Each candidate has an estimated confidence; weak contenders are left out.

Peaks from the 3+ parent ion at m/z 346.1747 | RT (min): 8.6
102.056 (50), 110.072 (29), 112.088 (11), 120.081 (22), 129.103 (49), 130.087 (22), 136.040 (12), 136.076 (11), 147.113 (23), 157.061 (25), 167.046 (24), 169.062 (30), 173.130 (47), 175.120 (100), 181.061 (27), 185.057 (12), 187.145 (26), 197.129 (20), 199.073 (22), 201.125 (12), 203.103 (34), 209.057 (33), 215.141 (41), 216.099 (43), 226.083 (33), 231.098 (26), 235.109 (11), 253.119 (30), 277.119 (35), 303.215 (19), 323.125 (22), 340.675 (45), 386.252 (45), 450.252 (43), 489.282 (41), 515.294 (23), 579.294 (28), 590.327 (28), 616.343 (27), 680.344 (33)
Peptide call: NELTEM(+15.99)KR (98%)
Calculated mass: 1035.5019 Da
Precursor mass error: +0.4 ppm
Explained intensity: 41%
Cleavages seen: 5 of 7
Explained peaks:
m/z 102.056: imm(E)
m/z 112.088: imm(R-NH3)
m/z 175.120: y1+
m/z 216.099: a2+
m/z 226.083: b2-H2O+
m/z 303.215: y2+
m/z 340.675: y5++
m/z 386.252: y3-CH4SO+
m/z 450.252: y3+
m/z 515.294: y4-CH4SO+
m/z 579.294: y4+
m/z 616.343: y5-CH4SO+
m/z 680.344: y5+

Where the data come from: The sample material stems from Homo sapiens. Conditions of this sample: strain: HEK293T; material: cell lysate; genotype: transient expression of GFP; treatment: GFP bait (control); medium: DMEM with 10% fetal bovine serum; extract: GFP-Trap pulldown. Digestion enzyme: trypsin. Fragment spectra were generated by HCD and measured on Orbitrap Fusion Lumos.